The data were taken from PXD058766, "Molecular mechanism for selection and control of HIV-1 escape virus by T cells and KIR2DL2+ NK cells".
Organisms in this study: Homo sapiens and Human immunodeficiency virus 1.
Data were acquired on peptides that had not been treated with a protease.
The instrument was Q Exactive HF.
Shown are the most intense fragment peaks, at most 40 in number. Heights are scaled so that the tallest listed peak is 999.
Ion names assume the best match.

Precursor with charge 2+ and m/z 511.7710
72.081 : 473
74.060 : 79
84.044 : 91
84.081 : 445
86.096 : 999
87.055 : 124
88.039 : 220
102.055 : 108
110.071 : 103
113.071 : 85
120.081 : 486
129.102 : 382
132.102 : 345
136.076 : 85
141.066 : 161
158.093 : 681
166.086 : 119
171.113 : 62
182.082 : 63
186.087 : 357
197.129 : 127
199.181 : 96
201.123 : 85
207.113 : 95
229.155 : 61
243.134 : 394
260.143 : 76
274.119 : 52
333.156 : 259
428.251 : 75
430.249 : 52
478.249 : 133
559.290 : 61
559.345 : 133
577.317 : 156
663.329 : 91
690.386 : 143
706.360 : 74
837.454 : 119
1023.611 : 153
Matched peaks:
Imm-V 72.081
Imm-E-H2O 84.044
Imm-K-NH3 84.081
Imm-L/I 86.096
a1 87.055
Imm-E 102.055
Imm-F 120.081
y1 132.102
a2 158.093
int(AV) 171.113
b2 186.087
y2-H2O 243.134
int(MK) 260.143
b3 333.156
int(KAVE) 428.251
int(MKAV) 430.249
int(AFMK) 478.249
y5 559.345
b6 663.329
y6 690.386
y7 837.454
Assignment: NAFMKAVEL, very strong
Mods: none | Formula: C46H75N11O13S | Theoretical neutral mass: 1021.5267 Da | Precursor mass error: +0.8 ppm | Explained intensity: 71% | Protein match: Intraflagellar transport protein 172 homolog (IFT172, Q9UG01) | Taxon: Homo sapiens | Observed mass: 1021.527 Da